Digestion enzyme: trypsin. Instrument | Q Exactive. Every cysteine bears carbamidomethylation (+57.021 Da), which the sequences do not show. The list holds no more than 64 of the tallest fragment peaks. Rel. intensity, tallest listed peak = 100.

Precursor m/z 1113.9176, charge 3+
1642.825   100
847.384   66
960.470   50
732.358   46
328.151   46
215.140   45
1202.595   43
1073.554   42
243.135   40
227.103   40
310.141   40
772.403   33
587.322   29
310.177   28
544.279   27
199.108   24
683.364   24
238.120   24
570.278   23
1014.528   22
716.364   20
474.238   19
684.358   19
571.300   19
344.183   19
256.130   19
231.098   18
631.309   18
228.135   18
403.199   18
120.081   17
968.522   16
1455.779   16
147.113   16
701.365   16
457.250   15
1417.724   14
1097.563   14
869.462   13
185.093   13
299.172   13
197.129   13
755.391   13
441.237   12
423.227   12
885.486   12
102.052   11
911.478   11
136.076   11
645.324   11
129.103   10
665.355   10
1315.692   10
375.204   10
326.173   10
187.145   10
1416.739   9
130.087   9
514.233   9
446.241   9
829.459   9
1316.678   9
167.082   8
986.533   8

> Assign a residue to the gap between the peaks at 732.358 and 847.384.
It works out to 115.026, which fits aspartate (D) (residue mass 115.027).

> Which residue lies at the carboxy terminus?
Lysine, K.

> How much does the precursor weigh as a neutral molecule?
3338.731 Da. Working: subtract the proton mass 1.00728 from the m/z, then multiply by 3.

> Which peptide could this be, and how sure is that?
IEPSAFALNALTELNLPETLELIDTSSFYK
Match confidence: 99%

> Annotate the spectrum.
m/z 147.113: y(1) +K
m/z 310.177: y(2) +Y
m/z 457.250: y(3) +F
m/z 544.279: y(4) +S
m/z 631.309: y(5) +S
m/z 732.358: y(6) +T
m/z 847.384: y(7) +D
m/z 960.470: y(8) +I
m/z 1073.554: y(9) +L
m/z 1202.595: y(10) +E
m/z 1315.692: y(11) +L
m/z 1416.739: y(12) +T
m/z 1642.825: y(14) +PE
m/z 243.135: b(2) +IE
m/z 645.324: b(6)
m/z 716.364: b(7) +A
m/z 1014.528: b(10) +LNA
m/z 129.103: y(1)-H2O
m/z 130.087: y(1)-NH3
m/z 869.462: y(15)-H2O²⁺
m/z 215.140: a(2)
m/z 986.533: a(10)
m/z 167.082: int PS-H2O
m/z 185.093: int PS
m/z 199.108: int EP-CO
m/z 227.103: int EP
m/z 228.135: int LN
m/z 231.098: int TE
m/z 238.120: int PSA-H2O
m/z 256.130: int PSA
m/z 299.172: int ALN
m/z 310.141: int PET-H2O
m/z 326.173: int LTE-H2O
m/z 328.151: int PET
m/z 344.183: int LTE
m/z 403.199: int PSAF
m/z 441.237: int LPET
m/z 446.241: int FALN
m/z 474.238: int PSAFA
m/z 570.278: int PETLE
m/z 587.322: int PSAFAL
m/z 683.364: int PETLEL
m/z 120.081: imm F
m/z 136.076: imm Y

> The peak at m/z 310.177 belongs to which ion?
m/z 310.177 corresponds to y(2), i.e. the last 2 residues (YK), charge 1+.